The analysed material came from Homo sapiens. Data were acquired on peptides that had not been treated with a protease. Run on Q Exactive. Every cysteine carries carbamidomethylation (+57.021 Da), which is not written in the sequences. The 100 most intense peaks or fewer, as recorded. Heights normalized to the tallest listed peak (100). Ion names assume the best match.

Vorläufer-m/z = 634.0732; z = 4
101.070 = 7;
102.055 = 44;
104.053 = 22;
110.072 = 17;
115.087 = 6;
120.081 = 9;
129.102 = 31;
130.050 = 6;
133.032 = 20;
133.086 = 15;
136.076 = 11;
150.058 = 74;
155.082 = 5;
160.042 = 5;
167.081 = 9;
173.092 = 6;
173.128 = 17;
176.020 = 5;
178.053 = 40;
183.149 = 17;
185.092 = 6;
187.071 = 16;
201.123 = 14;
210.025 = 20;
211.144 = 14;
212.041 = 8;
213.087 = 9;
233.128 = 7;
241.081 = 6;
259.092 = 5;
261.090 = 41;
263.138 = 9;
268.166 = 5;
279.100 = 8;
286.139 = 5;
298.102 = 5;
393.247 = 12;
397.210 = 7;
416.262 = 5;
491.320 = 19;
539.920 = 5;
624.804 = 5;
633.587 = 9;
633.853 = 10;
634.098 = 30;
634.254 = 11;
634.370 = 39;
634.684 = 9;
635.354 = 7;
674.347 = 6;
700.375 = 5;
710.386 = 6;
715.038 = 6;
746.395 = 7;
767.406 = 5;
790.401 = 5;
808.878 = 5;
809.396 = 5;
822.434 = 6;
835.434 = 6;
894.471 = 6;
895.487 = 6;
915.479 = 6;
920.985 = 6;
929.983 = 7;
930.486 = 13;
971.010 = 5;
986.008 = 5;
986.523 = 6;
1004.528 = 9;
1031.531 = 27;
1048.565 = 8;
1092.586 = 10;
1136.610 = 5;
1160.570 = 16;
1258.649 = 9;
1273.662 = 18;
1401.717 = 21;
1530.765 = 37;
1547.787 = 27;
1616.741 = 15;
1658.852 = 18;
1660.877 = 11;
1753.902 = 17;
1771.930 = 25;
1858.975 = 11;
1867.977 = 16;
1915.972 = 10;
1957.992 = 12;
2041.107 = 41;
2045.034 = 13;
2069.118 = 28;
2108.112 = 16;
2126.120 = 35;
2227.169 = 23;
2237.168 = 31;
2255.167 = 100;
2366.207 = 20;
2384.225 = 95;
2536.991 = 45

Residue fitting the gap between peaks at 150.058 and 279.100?
Gap of 129.042 observed, consistent with residue mass 129.043 for glutamate (E).

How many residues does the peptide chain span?
Peptide length = 22 residues.

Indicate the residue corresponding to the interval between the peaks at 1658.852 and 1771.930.
The residue matching the gap of 113.078 is leucine or isoleucine (L/I), residue mass 113.084.

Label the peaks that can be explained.
y1 150.058 | y2 279.100 | b2 241.081 | b3 298.102 | b8 894.471 | b9 1031.531 | b10 1160.570 | b11 1273.662 | b12 1401.717 | b13 1530.765 | b14 1658.852 | b15 1771.930 | b16 1858.975 | b16²⁺ 929.983 | b18 2069.118 | b19 2126.120 | b20 2255.167 | b21 2384.225 | y2-H2O 261.090 | b15-H2O 1753.902 | b16-H2O²⁺ 920.985 | b19-H2O 2108.112 | b20-H2O 2237.168 | b21-H2O 2366.207 | a2 213.087 | a18 2041.107 | a20 2227.169 | int(SP-H2O) 167.081 | int(LS-CO) 173.128 | int(PL-CO) 183.149 | int(SP) 185.092 | int(EG) 187.071 | int(LS) 201.123 | int(PL) 211.144 | int(EE) 259.092 | int(PLG) 268.166 | int(PLGE) 397.210 | immonium Q 101.070 | immonium E 102.055 | immonium M 104.053 | immonium H 110.072 | b16²⁺ 13C 930.486

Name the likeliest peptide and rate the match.
[Gln->pyro-Glu]-QEGARQKLHELQEKLSPLGEEM (99%)